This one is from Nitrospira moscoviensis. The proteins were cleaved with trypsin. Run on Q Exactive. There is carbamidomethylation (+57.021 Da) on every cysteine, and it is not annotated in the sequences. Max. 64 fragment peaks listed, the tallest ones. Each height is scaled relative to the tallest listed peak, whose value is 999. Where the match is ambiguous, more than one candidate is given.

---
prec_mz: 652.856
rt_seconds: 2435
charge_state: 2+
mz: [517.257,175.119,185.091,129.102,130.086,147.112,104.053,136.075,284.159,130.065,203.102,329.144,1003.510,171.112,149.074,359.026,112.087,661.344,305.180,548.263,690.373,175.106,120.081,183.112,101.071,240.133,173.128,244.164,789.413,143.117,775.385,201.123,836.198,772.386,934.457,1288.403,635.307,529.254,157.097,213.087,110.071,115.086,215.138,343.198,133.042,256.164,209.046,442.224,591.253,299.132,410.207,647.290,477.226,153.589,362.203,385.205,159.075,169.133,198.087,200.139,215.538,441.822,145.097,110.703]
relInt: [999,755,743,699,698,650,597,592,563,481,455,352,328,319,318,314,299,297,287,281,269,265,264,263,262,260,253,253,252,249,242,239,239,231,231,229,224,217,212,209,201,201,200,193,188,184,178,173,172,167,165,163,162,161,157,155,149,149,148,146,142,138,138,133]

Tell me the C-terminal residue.
K, lysine.

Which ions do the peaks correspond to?
147.11: y1 +K | 362.20: y3 +NT | 477.23: y4 +D | 548.26: y5 +A | 661.34: y6 +I | 789.41: y7 +Q | 203.10: b2 +TT | 129.10: y1-H2O | 130.09: y1-NH3 | 772.39: y7-NH3 | 185.09: b2-H2O | 284.16: b3-H2O | 385.21: b4-H2O | 175.11: a2 | 343.20: TLQ internal | 101.07: imm(Q)

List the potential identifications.
TTVTLQIADNTK (confidence 0.99)

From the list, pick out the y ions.
y1, y3, y4, y5, y6 and y7.

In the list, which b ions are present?
b2.

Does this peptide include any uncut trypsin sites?
No.